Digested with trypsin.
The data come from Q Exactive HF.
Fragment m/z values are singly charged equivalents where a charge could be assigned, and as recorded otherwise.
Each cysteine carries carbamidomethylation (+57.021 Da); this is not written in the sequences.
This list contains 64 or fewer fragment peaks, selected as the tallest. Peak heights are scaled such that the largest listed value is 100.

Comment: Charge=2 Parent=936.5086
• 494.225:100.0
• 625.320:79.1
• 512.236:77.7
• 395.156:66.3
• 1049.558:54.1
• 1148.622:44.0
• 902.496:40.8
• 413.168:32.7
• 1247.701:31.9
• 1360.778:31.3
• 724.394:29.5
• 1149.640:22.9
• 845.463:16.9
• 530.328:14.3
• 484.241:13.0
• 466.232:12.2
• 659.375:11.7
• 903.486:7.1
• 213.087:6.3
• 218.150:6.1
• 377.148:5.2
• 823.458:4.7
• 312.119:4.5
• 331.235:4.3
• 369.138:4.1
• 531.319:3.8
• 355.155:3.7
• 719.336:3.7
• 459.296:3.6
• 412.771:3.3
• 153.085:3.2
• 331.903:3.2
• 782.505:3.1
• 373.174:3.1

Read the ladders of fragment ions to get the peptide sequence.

The precursor sits at m/z 936.5086 with charge 2+, so the neutral mass is 1871.003 Da.

y ions: C-terminus first, starting mass water plus a proton (19.018):
y2 218.150: +199.132 = a gap that may be A + K (this step gives no order)
y3 331.235: +113.085 = L/I
y4 459.296: +128.061 = Q
y5 530.328: +71.032 = A
y6 659.375: +129.047 = E
y? 845.463: +186.088 = a gap that may be W, or S + V (this step gives no order)
y? 902.496: +57.033 = G
y? 1049.558: +147.062 = F
y? 1148.622: +99.064 = V
y? 1247.701: +99.079 = V
y? 1360.778: +113.077 = L/I
Last y ion to MH+: 511.23 = a gap that this step does not resolve

Beginning at a proton (1.007), read the b ions from the N-terminus:
b? 312.119: +311.112 = a gap that this step does not resolve
b? 413.168: +101.049 = T
b? 512.236: +99.068 = V
b? 625.320: +113.084 = L/I
b? 724.394: +99.074 = V
b? 823.458: +99.064 = V

The steps fix [311.112]TVLVVFG[186.088]EAQL[199.132], where a mass stands for residues that they leave open. L stands for leucine or isoleucine, which have the same mass.

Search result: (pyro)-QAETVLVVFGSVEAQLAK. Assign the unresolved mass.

311.112 = (pyro)-QAE (calculated 311.112)
186.088 = SV (calculated 186.100)
199.132 = AK (calculated 199.132)
The peptide's calculated mass is 1871.004 Da.

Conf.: 99%
Assigned peaks:
m/z 218.150: y2
m/z 312.119: b3
m/z 331.235: y3
m/z 373.174: int. GSVE
m/z 395.156: b4-18
m/z 413.168: b4
m/z 459.296: y4
m/z 484.241: a5
m/z 494.225: b5-18
m/z 512.236: b5
m/z 530.328: y5
m/z 625.320: b6
m/z 659.375: y6
m/z 724.394: b7
m/z 823.458: b8
m/z 845.463: y8
m/z 902.496: y9
m/z 1049.558: y10
m/z 1148.622: y11
m/z 1247.701: y12
m/z 1360.778: y13